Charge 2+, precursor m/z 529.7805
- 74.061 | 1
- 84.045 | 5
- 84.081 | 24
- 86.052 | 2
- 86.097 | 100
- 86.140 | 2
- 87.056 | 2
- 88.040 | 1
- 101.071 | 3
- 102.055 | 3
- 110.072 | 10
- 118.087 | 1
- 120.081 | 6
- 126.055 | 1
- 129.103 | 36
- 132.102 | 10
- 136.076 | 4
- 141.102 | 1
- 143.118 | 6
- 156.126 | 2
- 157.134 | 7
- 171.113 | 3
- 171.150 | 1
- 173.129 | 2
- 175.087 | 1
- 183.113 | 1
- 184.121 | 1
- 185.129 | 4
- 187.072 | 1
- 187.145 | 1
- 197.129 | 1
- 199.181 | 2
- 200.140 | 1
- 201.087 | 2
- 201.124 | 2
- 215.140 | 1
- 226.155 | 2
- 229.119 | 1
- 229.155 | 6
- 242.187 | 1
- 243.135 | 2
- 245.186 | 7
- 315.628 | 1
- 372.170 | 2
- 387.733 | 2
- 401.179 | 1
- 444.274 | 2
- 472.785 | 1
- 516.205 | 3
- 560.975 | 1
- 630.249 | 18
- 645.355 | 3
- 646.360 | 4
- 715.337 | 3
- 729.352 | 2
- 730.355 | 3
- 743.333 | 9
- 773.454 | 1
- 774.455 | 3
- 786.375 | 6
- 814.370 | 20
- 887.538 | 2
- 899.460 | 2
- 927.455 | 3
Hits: {"REDDNIAII": "99%"}
Mods: none
Theoretical neutral mass: 1057.5404 Da
Intensity explained: 57%
Cleavages seen: 6 of 8
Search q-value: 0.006
From protein: Integral membrane protein 2A (ITM2A, O43736)
Residues: 118-126
Species: Homo sapiens
Measured neutral mass: 1057.546 Da
Peak assignments:
y1	132.10
y2	245.19
b3	401.18
b4	516.21
b5	630.25
b5++	315.63
b6	743.33
b6++	372.17
b7	814.37
b8	927.46
a6	715.34
a7	786.38
a8	899.46
internal IA-CO	157.13
internal IA	185.13
imm(E-H2O)	84.05
imm(L/I)	86.10
imm(N)	87.06
imm(D)	88.04
imm(E)	102.06

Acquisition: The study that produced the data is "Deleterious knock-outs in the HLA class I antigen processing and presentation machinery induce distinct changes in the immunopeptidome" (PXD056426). The sample is from Homo sapiens. Sample details: strain: HAP1; material: cultured cells; extract: HLA class I immunopeptides (W6/32 immunoprecipitation). Undigested sample; no protease applied. Setup: Q Exactive HF, HCD.